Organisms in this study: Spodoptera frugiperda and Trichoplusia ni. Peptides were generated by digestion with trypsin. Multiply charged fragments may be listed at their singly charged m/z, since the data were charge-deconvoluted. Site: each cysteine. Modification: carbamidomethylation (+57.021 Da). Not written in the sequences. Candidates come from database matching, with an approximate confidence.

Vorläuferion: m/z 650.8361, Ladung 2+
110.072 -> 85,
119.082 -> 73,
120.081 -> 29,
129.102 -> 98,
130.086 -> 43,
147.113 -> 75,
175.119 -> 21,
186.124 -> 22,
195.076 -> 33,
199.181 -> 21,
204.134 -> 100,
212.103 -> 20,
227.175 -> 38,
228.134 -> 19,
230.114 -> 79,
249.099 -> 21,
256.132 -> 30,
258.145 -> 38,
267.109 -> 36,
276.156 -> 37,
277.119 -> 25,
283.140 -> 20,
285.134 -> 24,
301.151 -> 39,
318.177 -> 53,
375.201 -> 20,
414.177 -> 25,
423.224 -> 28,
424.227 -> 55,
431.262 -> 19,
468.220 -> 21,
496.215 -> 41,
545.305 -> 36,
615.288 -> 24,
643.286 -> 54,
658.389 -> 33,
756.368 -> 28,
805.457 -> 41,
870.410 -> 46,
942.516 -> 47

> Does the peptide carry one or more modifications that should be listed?
The answer is no.

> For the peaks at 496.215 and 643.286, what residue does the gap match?
The step is 147.071; phenylalanine (F) has residue mass 147.068 and matches it.

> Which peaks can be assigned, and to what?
[(147.113, "y1 +K"), (204.134, "y2 +G"), (318.177, "y3 +N"), (431.262, "y4 +L"), (545.305, "y5 +N"), (658.389, "y6 +I"), (805.457, "y7 +F"), (942.516, "y8 +H"), (230.114, "b2 +TQ"), (496.215, "b4 +EH"), (643.286, "b5 +F"), (756.368, "b6 +I"), (870.410, "b7 +N"), (129.102, "y1-H2O"), (130.086, "y1-NH3"), (186.124, "y2-H2O"), (301.151, "y3-NH3"), (212.103, "b2-H2O"), (468.220, "a4"), (615.288, "a5"), (228.134, "int IN"), (249.099, "int EH-H2O"), (267.109, "int EH"), (285.134, "int HF"), (375.201, "int FIN"), (414.177, "int EHF"), (110.072, "H immonium"), (120.081, "F immonium")]

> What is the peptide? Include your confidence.
TQEHFINLNGK - 99%

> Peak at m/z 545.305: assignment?
What appears at m/z 545.305 is y5, namely the last 5 residues (NLNGK), charge 1+.

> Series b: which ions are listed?
b2, b4, b5, b6 and b7.

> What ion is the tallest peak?
The peak at m/z 204.134 is assigned to y2, which represents the last 2 residues (GK), charge 1+.

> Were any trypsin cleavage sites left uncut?
The peptide contains none.